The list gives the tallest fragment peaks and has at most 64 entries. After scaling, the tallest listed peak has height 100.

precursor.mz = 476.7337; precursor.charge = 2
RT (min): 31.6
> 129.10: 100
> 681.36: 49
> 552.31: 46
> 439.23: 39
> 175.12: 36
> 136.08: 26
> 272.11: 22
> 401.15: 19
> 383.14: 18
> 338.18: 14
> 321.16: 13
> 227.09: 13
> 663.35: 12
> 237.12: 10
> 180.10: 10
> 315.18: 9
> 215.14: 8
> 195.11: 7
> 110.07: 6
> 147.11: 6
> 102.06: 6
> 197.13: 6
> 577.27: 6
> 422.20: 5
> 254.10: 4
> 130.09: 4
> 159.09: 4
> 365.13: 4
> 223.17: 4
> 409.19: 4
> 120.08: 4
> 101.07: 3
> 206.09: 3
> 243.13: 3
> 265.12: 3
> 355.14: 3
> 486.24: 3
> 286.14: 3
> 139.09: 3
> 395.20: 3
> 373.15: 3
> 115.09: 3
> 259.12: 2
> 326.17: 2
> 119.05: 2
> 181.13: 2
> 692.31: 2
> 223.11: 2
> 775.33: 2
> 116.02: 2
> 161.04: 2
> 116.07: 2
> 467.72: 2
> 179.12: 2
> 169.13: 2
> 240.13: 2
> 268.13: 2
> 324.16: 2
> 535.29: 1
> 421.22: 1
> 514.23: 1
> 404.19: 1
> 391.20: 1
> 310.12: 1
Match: C[+39.9949]KELTYR
Confidence in the match: favoured
Annotation: 175.12 = y1; 338.18 = y2; 439.23 = y3; 552.31 = y4; 681.36 = y5; 272.11 = b2; 401.15 = b3; 514.23 = b4; 321.16 = y2-NH3; 421.22 = y3-H2O; 422.20 = y3-NH3; 535.29 = y4-NH3; 663.35 = y5-H2O; 254.10 = b2-H2O; 383.14 = b3-H2O; 116.02 = a1; 373.15 = a3; 486.24 = a4; 467.72 = parent-H2O++; 197.13 = internal-LT-H2O; 215.14 = internal-LT; 237.12 = internal-TY-CO; 243.13 = internal-EL; 265.12 = internal-TY; 102.06 = imm(E); 136.08 = imm(Y)

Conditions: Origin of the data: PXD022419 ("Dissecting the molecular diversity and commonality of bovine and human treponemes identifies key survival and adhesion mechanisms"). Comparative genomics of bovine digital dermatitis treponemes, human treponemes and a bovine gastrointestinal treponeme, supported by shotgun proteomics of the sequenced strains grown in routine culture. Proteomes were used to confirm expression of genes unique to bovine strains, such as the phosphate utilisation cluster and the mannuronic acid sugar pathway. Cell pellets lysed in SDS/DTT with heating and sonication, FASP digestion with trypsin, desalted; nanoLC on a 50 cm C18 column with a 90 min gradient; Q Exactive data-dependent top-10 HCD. Sample details: material: cell pellet. Digestion of the proteins employed trypsin. Acquisition was done on Q Exactive.